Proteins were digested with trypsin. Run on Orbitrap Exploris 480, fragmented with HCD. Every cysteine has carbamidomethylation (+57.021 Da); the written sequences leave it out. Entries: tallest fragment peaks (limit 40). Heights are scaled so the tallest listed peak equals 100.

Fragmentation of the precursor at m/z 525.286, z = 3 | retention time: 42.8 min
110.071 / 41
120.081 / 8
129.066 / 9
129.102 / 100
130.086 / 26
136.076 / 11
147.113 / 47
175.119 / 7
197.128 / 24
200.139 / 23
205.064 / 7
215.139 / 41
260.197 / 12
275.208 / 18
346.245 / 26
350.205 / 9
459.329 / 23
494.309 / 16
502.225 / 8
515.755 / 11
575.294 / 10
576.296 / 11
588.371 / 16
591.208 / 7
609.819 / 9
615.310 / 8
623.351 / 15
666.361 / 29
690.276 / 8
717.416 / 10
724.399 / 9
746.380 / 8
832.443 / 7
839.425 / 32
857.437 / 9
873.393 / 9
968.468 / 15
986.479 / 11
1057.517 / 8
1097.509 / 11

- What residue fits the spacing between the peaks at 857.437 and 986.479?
  gap=129.042; residue=glutamate (E); residue mass=129.043

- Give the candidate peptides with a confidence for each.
  - EILRETDEEIAKK	99%

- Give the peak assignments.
  y1+ = 147.113; y2+ = 275.208; y3+ = 346.245; y4+ = 459.329; y5+ = 588.371; y6+ = 717.416; y7+ = 832.443; y10++ = 609.819; y11++ = 666.361; b7+ = 857.437; b8+ = 986.479; y1-H2O+ = 129.102; y1-NH3+ = 130.086; y6-H2O++ = 350.205; b4-H2O+ = 494.309; b5-H2O+ = 623.351; b6-H2O+ = 724.399; b7-H2O+ = 839.425; b8-H2O+ = 968.468; b9-H2O+ = 1097.509; a2+ = 215.139; AK internal = 200.139; RETD internal = 502.225

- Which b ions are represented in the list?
  b7 and b8.